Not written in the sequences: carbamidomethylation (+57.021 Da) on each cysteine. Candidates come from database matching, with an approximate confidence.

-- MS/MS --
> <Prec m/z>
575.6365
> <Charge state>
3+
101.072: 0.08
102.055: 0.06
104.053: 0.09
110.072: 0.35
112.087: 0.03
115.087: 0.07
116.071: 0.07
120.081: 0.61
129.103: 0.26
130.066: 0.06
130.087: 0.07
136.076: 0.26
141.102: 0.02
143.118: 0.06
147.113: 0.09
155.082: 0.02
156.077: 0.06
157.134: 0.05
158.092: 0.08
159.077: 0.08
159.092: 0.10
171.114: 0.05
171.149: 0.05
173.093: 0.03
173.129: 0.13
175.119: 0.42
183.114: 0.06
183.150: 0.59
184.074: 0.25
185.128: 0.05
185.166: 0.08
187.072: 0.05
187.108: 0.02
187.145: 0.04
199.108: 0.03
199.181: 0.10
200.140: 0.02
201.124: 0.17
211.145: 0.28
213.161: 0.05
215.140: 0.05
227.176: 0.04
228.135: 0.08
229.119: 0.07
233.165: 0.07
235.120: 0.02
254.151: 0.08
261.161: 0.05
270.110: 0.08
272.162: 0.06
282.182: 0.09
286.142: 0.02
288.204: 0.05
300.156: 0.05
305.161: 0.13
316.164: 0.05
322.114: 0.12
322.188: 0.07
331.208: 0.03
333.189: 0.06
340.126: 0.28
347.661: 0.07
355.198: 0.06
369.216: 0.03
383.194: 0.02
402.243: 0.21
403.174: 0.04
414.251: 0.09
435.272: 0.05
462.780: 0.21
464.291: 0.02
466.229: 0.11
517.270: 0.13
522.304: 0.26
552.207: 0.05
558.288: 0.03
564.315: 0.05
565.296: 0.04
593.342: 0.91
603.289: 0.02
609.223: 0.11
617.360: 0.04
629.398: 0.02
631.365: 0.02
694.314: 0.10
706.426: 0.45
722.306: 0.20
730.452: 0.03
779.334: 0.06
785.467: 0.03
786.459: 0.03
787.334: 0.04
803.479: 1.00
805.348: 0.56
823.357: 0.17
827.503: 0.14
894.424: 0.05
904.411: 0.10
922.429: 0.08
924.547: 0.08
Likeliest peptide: SDHPDGLTVPLASLFR
ID confidence: very high
Modified residues: none
Calculated monoisotopic mass: 1723.8893 Da
Error: -1.0 ppm
Explained intensity: 70%
Protein match: NADPH:adrenodoxin oxidoreductase, mitochondrial (NCU08005, Q7SAN6)
Taxon: Neurospora crassa
What each peak is:
ion	m/z
y1	175.119
y2	322.188
y3	435.272
y4	522.304
y5	593.342
y6	706.426
y7	803.479
y7 2+	402.243
b3	340.126
b5	552.207
b6	609.223
b7	722.306
b8	823.357
b9	922.429
y1-NH3	158.092
y2-NH3	305.161
y7-H2O	785.467
y7-NH3	786.459
b3-H2O	322.114
b8-H2O	805.348
b8-H2O 2+	403.174
b9-H2O	904.411
a7	694.314
internal-GL-CO	143.118
internal-LA-CO	157.134
internal-AS	159.077
internal-GL	171.114
internal-TV-CO	173.129
internal-TV-H2O	183.114
internal-PL-CO	183.150
internal-LA	185.128
internal-LT-CO	187.145
internal-TV	201.124
internal-PL	211.145
internal-LT	215.140
internal-LF-CO	233.165
internal-HP	235.120
internal-GLT-H2O	254.151
internal-LF	261.161
internal-PDG	270.110
internal-GLT	272.162
internal-PLA	282.182
internal-DGL	286.142
internal-PLAS	369.216
internal-PDGL	383.194
H immonium	110.072
R-NH3 immonium	112.087
F immonium	120.081

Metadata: This sample is of Neurospora crassa origin. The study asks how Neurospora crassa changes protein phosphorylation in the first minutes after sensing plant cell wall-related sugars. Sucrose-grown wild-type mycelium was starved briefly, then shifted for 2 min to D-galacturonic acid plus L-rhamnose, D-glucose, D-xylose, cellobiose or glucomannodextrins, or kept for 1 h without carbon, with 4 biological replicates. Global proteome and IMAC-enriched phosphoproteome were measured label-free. Conditions of this sample: strain: FGSC 2489; genotype: wild type; medium: Vogel's salts, pre-grown on 2% sucrose; treatment: D-galacturonic acid + L-rhamnose; dose: 1 mM each; time: 2 minute. The protease used was trypsin. MS instrument: Q Exactive.